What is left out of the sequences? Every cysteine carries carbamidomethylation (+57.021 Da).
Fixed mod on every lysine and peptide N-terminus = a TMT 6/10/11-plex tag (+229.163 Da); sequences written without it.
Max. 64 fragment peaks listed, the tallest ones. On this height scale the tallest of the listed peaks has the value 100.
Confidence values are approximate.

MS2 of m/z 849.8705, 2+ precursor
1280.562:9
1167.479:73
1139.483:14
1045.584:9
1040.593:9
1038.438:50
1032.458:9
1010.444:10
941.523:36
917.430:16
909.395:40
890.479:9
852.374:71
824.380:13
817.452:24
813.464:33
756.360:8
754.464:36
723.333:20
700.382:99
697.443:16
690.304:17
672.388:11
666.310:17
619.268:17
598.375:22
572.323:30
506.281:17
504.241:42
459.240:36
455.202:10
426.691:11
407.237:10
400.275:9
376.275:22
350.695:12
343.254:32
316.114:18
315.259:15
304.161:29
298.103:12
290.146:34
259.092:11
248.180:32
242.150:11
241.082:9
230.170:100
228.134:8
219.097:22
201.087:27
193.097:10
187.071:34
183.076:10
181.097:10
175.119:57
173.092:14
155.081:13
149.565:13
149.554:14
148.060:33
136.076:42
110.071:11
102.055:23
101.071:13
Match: FECGEGEELAEAE
P(correct): 99%
Mods: only the fixed ones; Formula: C68[13C]4H108N15[15N]O29S; Share of listed intensity explained: 37%; Bond coverage: 10 of 12; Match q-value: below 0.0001; Protein match: Elongation factor Ts, mitochondrial (TSFM, A0A8D1KUS8); Protein positions: 371-383; Organism: Sus scrofa; Neutral mass: 1697.726 Da; Order not shown by the fragments: F1-E2, A10-E11
Matched peaks:
m/z 102.055: imm E
m/z 148.060: y1
m/z 201.087: y2-H2O
m/z 219.097: y2
m/z 230.170: whole tag
m/z 298.103: int EGE-H2O
m/z 316.114: int EGE
m/z 506.281: b2
m/z 666.310: b3
m/z 723.333: b4
m/z 824.380: a5
m/z 852.374: b5
m/z 909.395: b6
m/z 1010.444: a7
m/z 1038.438: b7
m/z 1139.483: a8
m/z 1167.479: b8
m/z 1280.562: b9

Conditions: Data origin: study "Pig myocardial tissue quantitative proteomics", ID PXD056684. The sample was taken from Sus scrofa domesticus. Myocardial proteins were digested with trypsin on 30K filters and labelled with TMT10plex. Peptides were separated on a 50 cm C18 nano-column with a 300 min gradient and analysed on an Orbitrap Fusion by DDA with HCD fragmentation. Sample details: strain: Large White; material: myocardial tissue. Proteins were subjected to digestion with trypsin. The instrument in this experiment was Orbitrap Fusion; ions were fragmented by HCD.